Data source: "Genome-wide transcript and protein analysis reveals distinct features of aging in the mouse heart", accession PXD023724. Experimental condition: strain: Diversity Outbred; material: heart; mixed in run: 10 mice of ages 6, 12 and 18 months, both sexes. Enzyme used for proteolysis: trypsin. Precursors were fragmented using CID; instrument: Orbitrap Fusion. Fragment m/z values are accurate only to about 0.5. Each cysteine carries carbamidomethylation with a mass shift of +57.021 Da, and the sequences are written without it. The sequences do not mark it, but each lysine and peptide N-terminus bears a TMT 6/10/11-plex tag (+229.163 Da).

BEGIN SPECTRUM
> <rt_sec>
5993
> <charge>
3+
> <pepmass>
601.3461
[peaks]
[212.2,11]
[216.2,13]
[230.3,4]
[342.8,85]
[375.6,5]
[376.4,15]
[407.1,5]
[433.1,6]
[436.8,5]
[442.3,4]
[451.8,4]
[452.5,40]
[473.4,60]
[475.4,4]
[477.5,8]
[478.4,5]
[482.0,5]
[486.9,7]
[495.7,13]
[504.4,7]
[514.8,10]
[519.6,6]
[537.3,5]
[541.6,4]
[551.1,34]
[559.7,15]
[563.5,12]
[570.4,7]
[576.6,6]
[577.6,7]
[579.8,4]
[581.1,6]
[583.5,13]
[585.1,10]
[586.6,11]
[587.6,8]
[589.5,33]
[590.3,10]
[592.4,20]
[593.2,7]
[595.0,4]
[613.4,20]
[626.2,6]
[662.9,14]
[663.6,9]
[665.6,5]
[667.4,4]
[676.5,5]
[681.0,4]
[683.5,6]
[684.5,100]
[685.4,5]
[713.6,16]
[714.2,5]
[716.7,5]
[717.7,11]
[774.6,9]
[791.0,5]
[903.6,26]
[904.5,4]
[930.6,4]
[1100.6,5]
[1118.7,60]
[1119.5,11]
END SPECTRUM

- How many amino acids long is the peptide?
  The peptide is 12 residues long.

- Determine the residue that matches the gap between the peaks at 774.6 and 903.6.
  Here the gap is 129.0, a match for glutamate (E) with its residue mass of 129.0.

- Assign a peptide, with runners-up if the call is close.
  LNIFGESQPNPK
Posterior probability: 99%
Next best: nothing close

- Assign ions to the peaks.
  342.8 y(4)++
376.4 y(1)
452.5 b(6)++
473.4 y(2)
486.9 b(7)-H2O++
495.7 b(7)++
514.8 y(7)++
551.1 b(8)-H2O++
559.7 b(8)++
665.6 b(10)++
684.5 y(4)
685.4 y(4) 13C
774.6 b(5)
903.6 b(6)
904.5 b(6) 13C
1118.7 b(8)
1119.5 b(8) 13C

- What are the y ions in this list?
  y1, y2, y4 and y7.

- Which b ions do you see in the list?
  b5, b6, b7, b8 and b10.